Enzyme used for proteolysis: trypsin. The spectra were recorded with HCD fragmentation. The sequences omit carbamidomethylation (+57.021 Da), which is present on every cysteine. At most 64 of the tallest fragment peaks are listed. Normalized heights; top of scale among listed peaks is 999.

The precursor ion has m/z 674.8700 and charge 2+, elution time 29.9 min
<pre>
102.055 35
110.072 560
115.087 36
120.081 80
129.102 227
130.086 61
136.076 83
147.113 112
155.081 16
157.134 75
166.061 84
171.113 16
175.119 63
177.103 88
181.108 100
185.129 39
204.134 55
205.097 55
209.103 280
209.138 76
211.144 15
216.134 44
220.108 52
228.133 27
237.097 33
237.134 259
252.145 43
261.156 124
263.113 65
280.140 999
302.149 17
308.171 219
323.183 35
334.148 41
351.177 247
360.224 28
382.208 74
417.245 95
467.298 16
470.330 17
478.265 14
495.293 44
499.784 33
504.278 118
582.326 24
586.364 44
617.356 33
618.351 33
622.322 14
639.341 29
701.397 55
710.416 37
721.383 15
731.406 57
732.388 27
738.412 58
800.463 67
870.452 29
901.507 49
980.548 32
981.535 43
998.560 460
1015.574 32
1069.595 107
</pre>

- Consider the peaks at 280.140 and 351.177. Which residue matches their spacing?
  Gap of 71.037 observed, consistent with residue mass 71.037 for alanine (A).

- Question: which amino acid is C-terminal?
  Lysine, symbol K.

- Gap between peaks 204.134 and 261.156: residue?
  The match is glycine (G): gap 57.022, residue mass 57.021.

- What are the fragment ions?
  y1 147.113
y2 204.134
y3 261.156
y4 360.224
y5 417.245
y6 504.278
y7 617.356
y8 731.406
y10 901.507
y11 998.560
y11^2 499.784
y12 1069.595
b2 280.140
b3 351.177
y1-H2O 129.102
y1-NH3 130.086
y11-H2O 980.548
y11-NH3 981.535
a1 115.087
a2 252.145
a3 323.183
int PG 155.081
int GL 171.113
int HA-CO 181.108
int HA 209.103
int LN 228.133
int PGLN 382.208
int PGLNL 495.293
int PGLNLS 582.326
imm(H) 110.072

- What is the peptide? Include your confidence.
  [+43.0058]-VHAPGLNLSGVGGK (very strong)

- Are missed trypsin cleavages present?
  There are none.

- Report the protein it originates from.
  Neuroblast differentiation-associated protein AHNAK (AHNAK, Q09666), residues 5324 to 5337.